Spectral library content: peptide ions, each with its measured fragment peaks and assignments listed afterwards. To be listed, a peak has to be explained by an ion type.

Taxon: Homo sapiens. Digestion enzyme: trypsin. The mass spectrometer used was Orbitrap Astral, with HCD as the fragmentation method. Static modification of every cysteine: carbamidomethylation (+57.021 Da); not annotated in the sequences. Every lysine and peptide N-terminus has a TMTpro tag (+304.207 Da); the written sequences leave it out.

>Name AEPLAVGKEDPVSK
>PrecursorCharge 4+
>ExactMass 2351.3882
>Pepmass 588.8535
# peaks
ion at 367.742, 35 = y4++
ion at 376.251, 15 = b1
ion at 505.293, 100 = b2
ion at 538.349, 66 = y2
ion at 637.424, 25 = y3
ion at 715.429, 34 = b4
ion at 786.465, 52 = b5
ion at 809.966, 29 = b10++
ion at 810.484, 39 = y10-H2O++
END
Match confidence: 99%